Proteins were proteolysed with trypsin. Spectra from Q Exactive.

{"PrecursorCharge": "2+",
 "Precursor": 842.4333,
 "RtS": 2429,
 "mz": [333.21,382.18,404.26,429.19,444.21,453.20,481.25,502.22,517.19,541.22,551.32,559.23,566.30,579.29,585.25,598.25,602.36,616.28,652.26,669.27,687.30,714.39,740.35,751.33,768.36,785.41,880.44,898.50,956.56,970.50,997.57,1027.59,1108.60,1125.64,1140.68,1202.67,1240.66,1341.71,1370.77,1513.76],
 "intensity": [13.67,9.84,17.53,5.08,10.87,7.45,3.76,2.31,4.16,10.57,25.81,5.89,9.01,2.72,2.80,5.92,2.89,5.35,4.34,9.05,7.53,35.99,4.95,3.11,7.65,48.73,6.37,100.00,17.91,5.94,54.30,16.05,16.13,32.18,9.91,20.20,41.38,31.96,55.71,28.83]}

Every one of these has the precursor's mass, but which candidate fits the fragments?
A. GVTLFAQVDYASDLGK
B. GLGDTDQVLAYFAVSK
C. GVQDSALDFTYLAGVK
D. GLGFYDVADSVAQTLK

Best fit: B

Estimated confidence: 0.99
Interpreted peaks: 333.21 [y3+] | 404.26 [y4+] | 444.21 [b5+] | 481.25 [internal YFAV] | 541.22 [b6-H2O+] | 551.32 [y5+] | 669.27 [b7-H2O+] | 687.30 [b7+] | 714.39 [y6+] | 768.36 [b8-H2O+] | 785.41 [y7+] | 898.50 [y8+] | 970.50 [b10+] | 997.57 [y9+] | 1108.60 [y10-NH3+] | 1125.64 [y10+] | 1240.66 [y11+] | 1341.71 [y12+] | 1513.76 [y14+]